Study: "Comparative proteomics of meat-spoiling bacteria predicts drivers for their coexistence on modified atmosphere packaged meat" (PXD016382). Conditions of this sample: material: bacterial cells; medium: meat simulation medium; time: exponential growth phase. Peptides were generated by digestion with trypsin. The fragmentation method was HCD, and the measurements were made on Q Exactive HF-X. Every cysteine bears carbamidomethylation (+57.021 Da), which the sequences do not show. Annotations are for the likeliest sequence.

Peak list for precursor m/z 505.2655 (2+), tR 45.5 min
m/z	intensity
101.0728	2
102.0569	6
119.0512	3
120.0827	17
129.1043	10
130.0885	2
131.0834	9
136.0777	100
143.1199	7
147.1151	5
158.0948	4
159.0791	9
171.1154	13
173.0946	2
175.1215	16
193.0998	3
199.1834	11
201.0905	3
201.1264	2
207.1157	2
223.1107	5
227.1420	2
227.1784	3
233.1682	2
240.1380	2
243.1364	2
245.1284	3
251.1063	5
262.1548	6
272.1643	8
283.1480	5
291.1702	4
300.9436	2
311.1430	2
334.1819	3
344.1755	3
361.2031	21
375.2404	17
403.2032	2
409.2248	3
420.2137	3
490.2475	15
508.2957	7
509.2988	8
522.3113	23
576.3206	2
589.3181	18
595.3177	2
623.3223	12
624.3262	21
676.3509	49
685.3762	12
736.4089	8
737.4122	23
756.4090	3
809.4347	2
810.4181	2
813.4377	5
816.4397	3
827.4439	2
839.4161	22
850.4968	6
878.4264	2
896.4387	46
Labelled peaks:
y1+ +R: 175.12
y2+ +W: 361.20
y3+ +E: 490.25
y4+ +V: 589.32
y5+ +S: 676.35
y6+ +Y: 839.42
y6++: 420.21
y7+ +G: 896.44
b2+ +LG: 171.12
b3+ +Y: 334.18
y1-NH3+: 158.09
y2-NH3+: 344.18
y7-H2O+: 878.43
b4-H2O+: 403.20
a2+: 143.12
internal-YS-CO: 223.11
internal-YS: 251.11
Imm-E: 102.06
Imm-Y: 136.08
Proposed peptides:
- LGYSVEWR (99%)
Modified residues: none | Formula: C47H68N12O13 | Calculated mass: 1008.5029 Da | Error: +13.4 ppm | Matched intensity: 54% | Cleavages seen: 7 of 7 | Precursor neutral mass: 1008.516 Da | Stretches of unproven order: none
Likely co-fragmented peptide: SAIIDVYAR, 2+, precursor 504.29. Ions: b2+ 159.08, b3+ 272.16, y3+ 409.22, y4+ 508.30, y5+ 623.32, y6+ 736.41